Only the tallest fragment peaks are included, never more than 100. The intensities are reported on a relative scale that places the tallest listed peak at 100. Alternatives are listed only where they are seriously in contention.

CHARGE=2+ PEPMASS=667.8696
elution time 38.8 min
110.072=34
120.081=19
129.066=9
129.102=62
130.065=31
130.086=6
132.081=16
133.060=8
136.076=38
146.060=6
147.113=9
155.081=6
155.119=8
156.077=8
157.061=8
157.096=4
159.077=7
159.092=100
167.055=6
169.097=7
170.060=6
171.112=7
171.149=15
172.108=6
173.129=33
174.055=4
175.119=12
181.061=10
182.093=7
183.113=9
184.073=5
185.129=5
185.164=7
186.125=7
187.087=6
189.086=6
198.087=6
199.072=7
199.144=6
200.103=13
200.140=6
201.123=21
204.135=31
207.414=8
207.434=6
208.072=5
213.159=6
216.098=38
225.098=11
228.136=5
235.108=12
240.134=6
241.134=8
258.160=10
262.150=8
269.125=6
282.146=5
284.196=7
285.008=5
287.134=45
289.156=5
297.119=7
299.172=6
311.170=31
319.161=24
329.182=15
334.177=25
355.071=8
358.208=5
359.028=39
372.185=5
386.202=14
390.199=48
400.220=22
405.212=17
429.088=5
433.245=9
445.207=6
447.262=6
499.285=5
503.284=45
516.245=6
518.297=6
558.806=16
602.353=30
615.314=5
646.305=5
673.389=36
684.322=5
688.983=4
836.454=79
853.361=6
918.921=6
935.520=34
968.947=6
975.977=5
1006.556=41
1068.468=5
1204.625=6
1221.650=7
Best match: ISQAVYAVIADGK (0.99)
PTMs: none | Theoretical neutral mass: 1333.7242 Da | Explained intensity: 54% | Cleavages seen: 12 of 12 | Species: Verticillium dahliae | Observed mass: 1333.725 Da
Ions assigned: 129.102 (y1-H2O); 130.086 (y1-NH3); 136.076 (immonium Y); 147.113 (y1); 173.129 (a2); 183.113 (b2-H2O); 186.125 (y2-H2O); 201.123 (b2); 204.135 (y2); 269.125 (int SQA-H2O); 284.196 (int AVI); 287.134 (int SQA); 299.172 (int QAV); 311.170 (b3-H2O); 319.161 (y3); 329.182 (b3); 334.177 (int AVY); 372.185 (y4-H2O); 386.202 (int SQAV); 390.199 (y4); 400.220 (b4); 405.212 (int AVYA); 433.245 (int VYAV); 447.262 (int YAVI); 499.285 (b5); 503.284 (y5); 558.806 (y11-H2O++); 602.353 (y6); 673.389 (y7); 836.454 (y8); 935.520 (y9); 1006.556 (y10); 1204.625 (y12-NH3); 1221.650 (y12)

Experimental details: Digestion enzyme: trypsin. The spectra come from Q Exactive, and fragmentation was by HCD.